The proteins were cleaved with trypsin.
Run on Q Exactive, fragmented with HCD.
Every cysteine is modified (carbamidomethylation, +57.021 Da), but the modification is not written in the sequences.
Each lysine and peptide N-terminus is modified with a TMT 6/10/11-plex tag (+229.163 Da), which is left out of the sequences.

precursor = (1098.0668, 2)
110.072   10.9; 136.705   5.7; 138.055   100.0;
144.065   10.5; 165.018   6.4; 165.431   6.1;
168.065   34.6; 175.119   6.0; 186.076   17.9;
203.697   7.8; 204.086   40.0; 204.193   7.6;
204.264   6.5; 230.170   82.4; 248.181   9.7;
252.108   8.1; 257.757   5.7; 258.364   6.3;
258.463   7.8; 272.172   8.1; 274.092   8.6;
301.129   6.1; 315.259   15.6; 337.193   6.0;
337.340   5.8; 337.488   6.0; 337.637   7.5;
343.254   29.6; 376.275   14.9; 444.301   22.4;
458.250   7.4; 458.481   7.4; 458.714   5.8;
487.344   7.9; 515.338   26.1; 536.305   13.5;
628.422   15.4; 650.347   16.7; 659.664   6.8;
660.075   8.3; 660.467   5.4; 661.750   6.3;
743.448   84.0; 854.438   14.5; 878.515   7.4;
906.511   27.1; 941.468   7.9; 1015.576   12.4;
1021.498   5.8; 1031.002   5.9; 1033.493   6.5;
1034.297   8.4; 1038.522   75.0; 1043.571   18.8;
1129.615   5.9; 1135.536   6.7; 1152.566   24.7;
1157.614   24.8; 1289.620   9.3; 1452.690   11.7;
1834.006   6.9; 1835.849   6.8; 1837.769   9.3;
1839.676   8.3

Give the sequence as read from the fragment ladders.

Precursor m/z = 1098.0668, charge = 2+, neutral mass = 2194.119 Da.

In the y series, reading runs from the C-terminus and begins at water plus a proton (19.018):
y1 376.275: +357.257 = K(+229.16)
y2 536.305: +160.030 = C(+57.02)
y3 650.347: +114.042 = N
y5 854.438: +204.091 = tentatively F + G, order unknown
y6 941.468: +87.030 = S
y7 1038.522: +97.054 = P
y8 1152.566: +114.044 = N
y9 1289.620: +137.054 = H
y10 1452.690: +163.070 = Y
From the end of the y ladder to the whole peptide (MH+): 742.44 = residues left unassigned

The b ions, taken from the N-terminus, build up from a proton (1.007):
b1 343.254: +342.247 = L/I with the terminal +229.16
b2 444.301: +101.047 = T
b3 515.338: +71.037 = A
b4 628.422: +113.084 = L/I
b5 743.448: +115.026 = D
b6 906.511: +163.063 = Y
b7 1043.571: +137.060 = H
b8 1157.614: +114.043 = N

Putting the steps together: LTALDYHNPS[204.091 Da]NCK. This is not a full sequence. Mass does not tell L from I, so L stands for either.

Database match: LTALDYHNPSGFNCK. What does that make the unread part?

204.091 Da is GF, whose residues add up to 204.090.
Total: 2194.125 Da calculated, 2194.119 Da from the precursor.

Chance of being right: 99%
Matched peaks:
* 110.072 = imm. H
* 230.170 = intact tag
* 252.108 = internal-HN
* 301.129 = internal-YH
* 315.259 = a1
* 343.254 = b1
* 376.275 = y1
* 444.301 = b2
* 487.344 = a3
* 515.338 = b3
* 536.305 = y2
* 628.422 = b4
* 650.347 = y3
* 743.448 = b5
* 854.438 = y5
* 878.515 = a6
* 906.511 = b6
* 941.468 = y6
* 1015.576 = a7
* 1021.498 = y7-NH3
* 1038.522 = y7
* 1043.571 = b7
* 1129.615 = a8
* 1135.536 = y8-NH3
* 1152.566 = y8
* 1157.614 = b8
* 1289.620 = y9
* 1452.690 = y10
* 1835.849 = y14-NH3